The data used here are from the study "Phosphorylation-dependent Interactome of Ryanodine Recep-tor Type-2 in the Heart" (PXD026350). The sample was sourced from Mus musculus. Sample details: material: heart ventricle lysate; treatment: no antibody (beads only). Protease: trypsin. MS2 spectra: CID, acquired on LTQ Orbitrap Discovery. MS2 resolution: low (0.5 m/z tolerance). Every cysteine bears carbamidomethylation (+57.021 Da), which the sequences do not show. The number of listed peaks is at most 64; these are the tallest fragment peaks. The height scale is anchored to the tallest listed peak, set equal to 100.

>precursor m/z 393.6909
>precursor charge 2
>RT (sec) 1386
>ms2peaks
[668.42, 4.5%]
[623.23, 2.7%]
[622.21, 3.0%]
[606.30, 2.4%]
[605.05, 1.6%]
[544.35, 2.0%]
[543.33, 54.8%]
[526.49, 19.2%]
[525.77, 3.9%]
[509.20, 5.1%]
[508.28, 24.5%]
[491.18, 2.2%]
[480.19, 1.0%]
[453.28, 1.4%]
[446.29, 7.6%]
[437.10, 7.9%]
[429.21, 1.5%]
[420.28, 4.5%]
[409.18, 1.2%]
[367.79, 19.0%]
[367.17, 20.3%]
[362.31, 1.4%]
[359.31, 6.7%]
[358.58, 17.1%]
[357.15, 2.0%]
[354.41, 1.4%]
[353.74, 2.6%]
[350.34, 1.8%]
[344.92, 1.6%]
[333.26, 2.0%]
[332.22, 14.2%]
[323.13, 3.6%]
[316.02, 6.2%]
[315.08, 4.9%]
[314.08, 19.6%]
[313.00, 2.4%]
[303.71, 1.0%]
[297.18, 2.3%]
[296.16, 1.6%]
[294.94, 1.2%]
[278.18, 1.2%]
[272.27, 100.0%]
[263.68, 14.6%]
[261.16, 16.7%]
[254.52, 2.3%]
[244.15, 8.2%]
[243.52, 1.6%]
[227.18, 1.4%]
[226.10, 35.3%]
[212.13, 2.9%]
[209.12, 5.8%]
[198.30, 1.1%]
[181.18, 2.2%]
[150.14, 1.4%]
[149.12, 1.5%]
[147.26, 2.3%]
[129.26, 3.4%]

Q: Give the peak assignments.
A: y1 +K 147.26; y2 +N 261.16; y3 +A 332.22; y4 +N 446.29; y5 +P 543.33; y5++ 272.27; b2 +EN 244.15; b2-H2O 226.10; b3-H2O 323.13; b5-H2O 508.28; b6-H2O 622.21; y5 isotope 544.35

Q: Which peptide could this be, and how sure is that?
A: ENPNANK (prob. 0.99)

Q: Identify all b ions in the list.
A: b2.